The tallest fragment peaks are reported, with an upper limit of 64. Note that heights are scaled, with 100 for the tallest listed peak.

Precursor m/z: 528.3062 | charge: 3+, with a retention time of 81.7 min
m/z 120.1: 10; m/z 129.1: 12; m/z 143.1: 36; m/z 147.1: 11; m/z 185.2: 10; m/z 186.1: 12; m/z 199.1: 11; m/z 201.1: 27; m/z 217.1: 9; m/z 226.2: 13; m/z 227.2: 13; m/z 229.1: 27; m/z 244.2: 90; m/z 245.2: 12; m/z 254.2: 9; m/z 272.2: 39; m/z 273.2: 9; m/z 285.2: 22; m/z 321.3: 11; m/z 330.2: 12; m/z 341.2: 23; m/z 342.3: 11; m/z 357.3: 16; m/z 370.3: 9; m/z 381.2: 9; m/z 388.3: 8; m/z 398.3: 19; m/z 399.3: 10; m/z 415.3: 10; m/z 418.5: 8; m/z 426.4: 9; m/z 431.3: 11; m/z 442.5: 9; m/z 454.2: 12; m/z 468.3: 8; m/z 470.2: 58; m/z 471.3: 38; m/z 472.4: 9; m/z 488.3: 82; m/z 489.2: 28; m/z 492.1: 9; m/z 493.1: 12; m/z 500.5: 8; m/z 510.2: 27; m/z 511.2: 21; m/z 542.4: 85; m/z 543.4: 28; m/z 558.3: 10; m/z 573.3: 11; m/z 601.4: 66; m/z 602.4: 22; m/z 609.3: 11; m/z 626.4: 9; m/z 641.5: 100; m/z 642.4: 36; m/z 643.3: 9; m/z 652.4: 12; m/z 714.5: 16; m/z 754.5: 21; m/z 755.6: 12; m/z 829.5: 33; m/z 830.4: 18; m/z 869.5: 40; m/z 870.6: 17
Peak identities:
ion	m/z
y1 +K	147.1
y2 +P	244.2
y3 +L	357.3
y4 +N	471.3
y5 +A	542.4
y6 +V	641.5
y6(2+)	321.3
y7 +I	754.5
y8 +D	869.5
y9(2+) +L	492.1
b2 +[Carbamidomethyl]-IT	272.2
b4 +SE	488.3
b5 +I	601.4
b6 +L	714.5
b7 +D	829.5
b7(2+)	415.3
y1-H2O	129.1
y2-H2O	226.2
b2-H2O	254.2
b3-H2O	341.2
b4-H2O	470.2
a1	143.1
y4 isotope	472.4
b4 isotope	489.2
y5 isotope	543.4
b5 isotope	602.4
y6 isotope	642.4
y7 isotope	755.6
b7 isotope	830.4
y8 isotope	870.6
Assignment: [Carbamidomethyl]-ITSEILDIVANLPK, 0.70 or another sequence or form, 0.30
Precursor neutral mass: 1581.897 Da

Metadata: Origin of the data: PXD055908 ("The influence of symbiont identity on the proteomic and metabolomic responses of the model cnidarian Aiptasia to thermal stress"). Organism: Exaiptasia diaphana. The sample: material: host tissue fraction (symbionts removed). Protein digestion was performed with trypsin. The instrument was Orbitrap Fusion Lumos, and the fragmentation method was HCD. Fragments were measured at unit resolution, so match them within 0.5 m/z.